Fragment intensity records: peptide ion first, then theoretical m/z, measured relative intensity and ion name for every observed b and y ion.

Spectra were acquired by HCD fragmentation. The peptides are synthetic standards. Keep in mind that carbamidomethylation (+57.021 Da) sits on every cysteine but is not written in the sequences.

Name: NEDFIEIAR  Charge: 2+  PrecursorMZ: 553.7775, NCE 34
(175.119,100) [y1]
(244.093,10) [b2]
(246.156,3) [y2]
(359.120,5) [b3]
(359.240,5) [y3]
(488.283,13) [y4]
(601.367,11) [y5]
(748.435,13) [y6]
(863.462,19) [y7]
(992.505,1) [y8]

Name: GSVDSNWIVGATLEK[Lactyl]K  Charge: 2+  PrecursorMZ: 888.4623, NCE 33
(145.061,9) [b2]
(147.113,30) [y1]
(244.129,8) [b3]
(347.229,87) [y2]
(359.156,7) [b4]
(446.188,7) [b5]
(476.271,32) [y3]
(589.356,23) [y4]
(690.403,28) [y5]
(746.310,13) [b7]
(761.440,10) [y6]
(818.462,97) [y7]
(917.530,100) [y8]
(1030.614,56) [y9]
(1216.694,20) [y10]
(1330.737,7) [y11]

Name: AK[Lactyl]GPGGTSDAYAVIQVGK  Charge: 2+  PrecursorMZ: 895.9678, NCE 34
(147.113,46) [y1]
(204.134,78) [y2]
(272.160,86) [b2]
(303.203,100) [y3]
(329.182,65) [b3]
(431.261,73) [y4]
(483.256,8) [b5]
(544.345,87) [y5]
(641.325,8) [b7]
(643.414,28) [y6]
(714.451,43) [y7]
(728.357,7) [b8]
(731.880,36) [y15++]
(760.391,14) [y16++]
(843.384,6) [b9]
(860.449,38) [y17++]
(877.514,35) [y8]
(914.421,7) [b10]
(948.551,33) [y9]
(1063.578,22) [y10]
(1077.485,10) [b11]
(1150.610,58) [y11]
(1251.658,14) [y12]
(1308.679,30) [y13]
(1365.701,34) [y14]
(1462.754,26) [y15]
(1519.775,39) [y16]

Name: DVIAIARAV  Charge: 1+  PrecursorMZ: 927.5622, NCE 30
(215.103,12) [b2]
(328.187,42) [b3]
(345.224,8) [y3]
(399.224,100) [b4]
(416.262,7) [y4]
(512.308,28) [b5]
(583.345,11) [b6]
(713.467,10) [y7]
(739.446,49) [b7]
(810.483,11) [b8]
(812.535,100) [y8]

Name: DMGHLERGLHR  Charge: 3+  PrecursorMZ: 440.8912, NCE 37
(175.119,76) [y1]
(247.075,6) [b2]
(312.178,8) [y2]
(319.696,13) [y5++]
(384.217,15) [y6++]
(425.262,3) [y3]
(440.759,61) [y7++]
(441.155,2) [b4]
(482.283,18) [y4]
(509.289,29) [y8++]
(537.799,100) [y9++]
(603.320,7) [y10++]
(638.385,2) [y5]

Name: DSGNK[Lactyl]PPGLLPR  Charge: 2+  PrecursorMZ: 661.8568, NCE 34
(175.119,12) [y1]
(203.066,4) [b2]
(260.088,1) [b3]
(272.172,9) [y2]
(326.711,4) [y6++]
(374.131,8) [b4]
(375.237,14) [y7++]
(385.256,5) [y3]
(475.295,1) [y8++]
(498.340,1) [y4]
(532.317,1) [y9++]
(555.361,4) [y5]
(574.247,15) [b5]
(652.414,21) [y6]
(671.299,1) [b6]
(749.467,100) [y7]
(938.458,1) [b9]
(949.583,8) [y8]
(1063.626,1) [y9]
(1120.647,1) [y10]